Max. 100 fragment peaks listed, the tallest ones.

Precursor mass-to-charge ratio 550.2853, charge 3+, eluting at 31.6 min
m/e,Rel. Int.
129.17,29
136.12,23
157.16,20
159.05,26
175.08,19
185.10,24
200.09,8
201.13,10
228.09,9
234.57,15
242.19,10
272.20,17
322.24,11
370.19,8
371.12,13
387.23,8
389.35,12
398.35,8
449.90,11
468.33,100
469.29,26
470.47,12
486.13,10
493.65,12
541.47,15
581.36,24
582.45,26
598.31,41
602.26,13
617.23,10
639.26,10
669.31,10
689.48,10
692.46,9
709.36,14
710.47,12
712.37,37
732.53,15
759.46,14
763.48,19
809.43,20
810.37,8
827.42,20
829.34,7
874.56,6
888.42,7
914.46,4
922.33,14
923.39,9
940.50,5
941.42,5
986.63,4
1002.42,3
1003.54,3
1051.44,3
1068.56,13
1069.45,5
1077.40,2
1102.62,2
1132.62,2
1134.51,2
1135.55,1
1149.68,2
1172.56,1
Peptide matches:
1. NENSHSASIQLPVPR	0.99
Elemental formula: C69H113N23O24 | Calculated mass: 1647.8329 Da | Intensity explained: 39% | Bonds covered: 7 of 14 | Protein match: Treslin (Ticrr, Q8BQ33) | Observed mass: 1647.834 Da | Order not shown by the fragments: N1-S6, A7-S8, P12-V13
Fragment matches:
y1-H2O	157.16
y1	175.08
y2	272.20
y3 or b7^2	371.12
y4	468.33
y4 iso1	469.29
y5	581.36
b11-H2O^2 or b5	582.45
b6	669.31
b13^2	689.48
y6-NH3	692.46
y6	709.36
b8	827.42
b9	940.50
b10-NH3	1051.44
b10	1068.56
b10 iso1	1069.45

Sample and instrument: The sample is from Mus musculus. Recorded for this sample: strain: TX1072 female embryonic stem cell line or derived clone; material: embryonic stem cell nuclear extract; extract: anti-FLAG immunoprecipitation, on-bead digest. Digestion of the proteins employed trypsin. Fragment spectra were generated by HCD and measured on Orbitrap Fusion. MS2 resolution: low (0.5 m/z tolerance).